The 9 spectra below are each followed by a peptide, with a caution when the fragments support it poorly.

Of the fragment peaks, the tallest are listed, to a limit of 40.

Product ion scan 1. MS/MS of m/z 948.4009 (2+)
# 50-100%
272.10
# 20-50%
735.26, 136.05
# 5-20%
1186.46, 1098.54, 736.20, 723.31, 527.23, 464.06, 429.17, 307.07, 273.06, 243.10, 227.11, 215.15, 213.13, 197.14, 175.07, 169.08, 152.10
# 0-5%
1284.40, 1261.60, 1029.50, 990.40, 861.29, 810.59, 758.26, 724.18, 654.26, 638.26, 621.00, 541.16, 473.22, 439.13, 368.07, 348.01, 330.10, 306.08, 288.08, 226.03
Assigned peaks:
136.05	Y immonium
175.07	y1+
215.15	a2+
226.03	b2-NH3+
243.10	b2+
272.10	y2+
439.13	b4+
541.16	y5+
638.26	y6+
735.26	y7+
736.20	y7+ M+1
861.29	y9-H3PO4+
1029.50	y11-H3PO4+
Best candidate: LEPVYS[Phospho]PAGS[Phospho]PPPGDPR
Confidence: very likely, 95%
Mods: phosphorylation on S6 and phosphorylation on S10 | Precursor mass error: -1.6 ppm | Intensity explained: 57% | Protein: Ribosomal protein S6 kinase alpha-4 (Rps6ka4, Q9Z2B9) | Location: 338-354 | Measured neutral mass: 1894.787 Da

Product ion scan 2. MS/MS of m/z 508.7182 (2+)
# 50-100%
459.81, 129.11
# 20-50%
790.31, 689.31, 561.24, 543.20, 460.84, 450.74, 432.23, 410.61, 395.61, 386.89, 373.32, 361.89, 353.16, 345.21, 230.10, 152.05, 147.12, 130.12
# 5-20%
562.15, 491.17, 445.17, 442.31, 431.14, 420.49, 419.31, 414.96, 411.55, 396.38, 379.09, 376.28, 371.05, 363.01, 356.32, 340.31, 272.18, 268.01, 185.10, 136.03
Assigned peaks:
129.11	b2+
147.12	y1+
230.10	b3+
340.31	b4-H2O+
345.21	y6-H3PO4++ or y3-H2O+
386.89	b8-H3PO4++
395.61	y7-H3PO4++
432.23	y4-H3PO4+
459.81	precursor-H3PO4++
561.24	y5-H3PO4+
562.15	y5-H3PO4+ M+1
689.31	y6-H3PO4+
790.31	y7-H3PO4+
Best candidate: GATKES[Phospho]SEK
Confidence: very likely, 90%
Other candidates: GATKESS[Phospho]EK [long shot, 10%]
The fragments leave the site open.
Mods: phosphorylation on S6 | Precursor mass error: -0.5 ppm | Intensity explained: 47% | Protein: RNA-binding protein with serine-rich domain 1 (Rnps1, Q99M28) | Location: 47-55 | Measured neutral mass: 1015.422 Da

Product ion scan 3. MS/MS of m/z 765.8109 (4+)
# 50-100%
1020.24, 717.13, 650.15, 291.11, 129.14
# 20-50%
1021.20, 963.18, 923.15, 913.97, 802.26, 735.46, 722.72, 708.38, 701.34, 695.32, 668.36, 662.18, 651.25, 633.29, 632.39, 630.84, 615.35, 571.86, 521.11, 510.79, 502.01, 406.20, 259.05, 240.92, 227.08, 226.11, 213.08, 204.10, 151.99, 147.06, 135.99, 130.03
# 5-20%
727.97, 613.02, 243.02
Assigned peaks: no assignments
Best candidate: none found
Measured neutral mass: 3059.214 Da

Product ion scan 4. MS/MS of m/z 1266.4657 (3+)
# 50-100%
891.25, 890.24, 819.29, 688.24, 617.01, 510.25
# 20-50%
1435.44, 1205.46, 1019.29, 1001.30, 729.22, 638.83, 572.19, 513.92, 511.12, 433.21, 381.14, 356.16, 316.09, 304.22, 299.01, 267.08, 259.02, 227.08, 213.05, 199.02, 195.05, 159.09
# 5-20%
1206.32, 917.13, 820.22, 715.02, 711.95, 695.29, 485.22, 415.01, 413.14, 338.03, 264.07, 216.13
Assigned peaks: no assignments
Best candidate: unassigned
Measured neutral mass: 3796.375 Da

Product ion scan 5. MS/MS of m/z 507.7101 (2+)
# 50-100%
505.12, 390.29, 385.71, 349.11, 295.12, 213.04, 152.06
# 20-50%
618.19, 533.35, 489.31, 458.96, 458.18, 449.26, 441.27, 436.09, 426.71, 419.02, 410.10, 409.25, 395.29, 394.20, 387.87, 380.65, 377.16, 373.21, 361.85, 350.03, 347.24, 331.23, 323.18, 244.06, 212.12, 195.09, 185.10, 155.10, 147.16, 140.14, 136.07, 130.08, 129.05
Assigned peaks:
129.05	y1-H2O+
147.16	y1+
212.12	b2-H2O+
373.21	y3-NH3+
390.29	y3+
458.96	precursor-H3PO4++
505.12	y4+
618.19	y5+
Best candidate: QTS[Phospho]LDNEK
Confidence: likely, 75%
Other candidates: QT[Phospho]SLDNEK [long shot, 25%]
The fragments leave the site open.
Protein: Protein bicaudal D homolog 2 (Bicd2, Q921C5) | Location: 409-416 | Measured neutral mass: 1013.406 Da

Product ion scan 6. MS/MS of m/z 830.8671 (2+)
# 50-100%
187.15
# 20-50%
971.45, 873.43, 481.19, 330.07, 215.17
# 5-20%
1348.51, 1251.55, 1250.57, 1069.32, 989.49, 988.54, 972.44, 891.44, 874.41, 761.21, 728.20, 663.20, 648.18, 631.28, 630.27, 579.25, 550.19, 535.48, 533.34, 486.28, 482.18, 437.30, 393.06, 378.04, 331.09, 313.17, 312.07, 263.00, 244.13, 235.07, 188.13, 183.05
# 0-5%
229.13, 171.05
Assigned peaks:
187.15	a2+
215.17	b2+
244.13	y2+
312.07	b3-H2O+
313.17	y3-H3PO4+
330.07	b3+
393.06	y3-H2O+
481.19	y5-H3PO4+
482.18	y4+
486.28	y9-H3PO4++
535.48	y9++
579.25	y5+
648.18	y6-H3PO4+
728.20	y6-H2O+
761.21	y7-H3PO4+
971.45	y9-H3PO4+
972.44	y8+
1069.32	y9+
1250.57	b11+
1348.51	y12-H3PO4+
Best candidate: TLDFDPLLS[Phospho]PAS[Phospho]PK
Confidence: near certain, 99%
Mods: phosphorylation on S9 and phosphorylation on S12 | Precursor mass error: -0.1 ppm | Intensity explained: 67% | Protein: Akirin-2 (Akirin2, B1AXD8) | Location: 10-23 | Measured neutral mass: 1659.720 Da

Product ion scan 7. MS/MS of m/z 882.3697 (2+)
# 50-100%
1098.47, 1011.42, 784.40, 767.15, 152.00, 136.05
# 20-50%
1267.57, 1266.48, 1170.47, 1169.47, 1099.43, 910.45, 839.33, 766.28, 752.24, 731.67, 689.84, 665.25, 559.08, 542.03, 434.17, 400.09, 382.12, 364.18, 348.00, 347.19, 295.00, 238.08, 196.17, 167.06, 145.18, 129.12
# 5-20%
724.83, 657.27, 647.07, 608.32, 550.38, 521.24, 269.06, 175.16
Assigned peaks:
129.12	y1-H2O+
347.19	y3+
400.09	b5-H3PO4+
434.17	y4+
521.24	y5+
608.32	y6+
665.25	y7+
752.24	y8+
839.33	y9+
910.45	y10+
1011.42	y11+
1098.47	y12+
1099.43	y12+ M+1
1169.47	y13+
1170.47	y13+ M+1
1266.48	y14+
1267.57	y14+ M+1
Best candidate: DASGS[Phospho]PASTASSGSSSSLK
Confidence: likely, 75%
Other candidates: DAS[Phospho]GSPASTASSGSSSSLK [long shot, 25%]
The fragments leave the site open.
Protein: Transducin-like enhancer protein 1 (Tle1, Q62440) | Location: 280-298 | Measured neutral mass: 1762.725 Da

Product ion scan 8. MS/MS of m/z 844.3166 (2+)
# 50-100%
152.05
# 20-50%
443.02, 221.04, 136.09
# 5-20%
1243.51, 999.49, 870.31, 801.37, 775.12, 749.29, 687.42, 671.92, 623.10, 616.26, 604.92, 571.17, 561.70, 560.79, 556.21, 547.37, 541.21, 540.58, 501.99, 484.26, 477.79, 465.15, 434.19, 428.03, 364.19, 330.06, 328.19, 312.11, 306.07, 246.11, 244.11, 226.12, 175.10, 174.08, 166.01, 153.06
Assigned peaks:
221.04	a2+
246.11	y2+
330.06	y3-NH3+
364.19	b3+
434.19	y4+
465.15	a4+
547.37	y5+
616.26	y6-H3PO4+
687.42	y7-H3PO4+
801.37	y8-H3PO4+
1243.51	b11-H3PO4+
Best candidate: TFDEES[Phospho]NAS[Phospho]LSTAR
Confidence: likely, 65%
Other candidates: T[Phospho]FDEESNAS[Phospho]LSTAR [long shot, 30%]
The fragments leave the site open.
Protein: Chromodomain-helicase-DNA-binding protein 7 (Chd7, A2AJK6) | Location: 2256-2269 | Measured neutral mass: 1686.619 Da

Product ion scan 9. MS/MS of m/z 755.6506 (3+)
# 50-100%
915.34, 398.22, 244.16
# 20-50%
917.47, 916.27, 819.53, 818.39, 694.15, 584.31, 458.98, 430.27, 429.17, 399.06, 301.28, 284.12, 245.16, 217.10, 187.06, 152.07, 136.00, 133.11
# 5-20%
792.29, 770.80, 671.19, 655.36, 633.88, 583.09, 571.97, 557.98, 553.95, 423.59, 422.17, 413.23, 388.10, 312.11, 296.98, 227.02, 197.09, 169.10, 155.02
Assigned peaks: no assignments
Best candidate: unknown
Measured neutral mass: 2263.930 Da

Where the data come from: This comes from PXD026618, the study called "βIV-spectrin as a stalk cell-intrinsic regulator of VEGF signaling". The material is from Mus musculus. Instrument | Orbitrap Fusion Lumos. Fragments were measured at unit resolution, so match them within 0.5 m/z.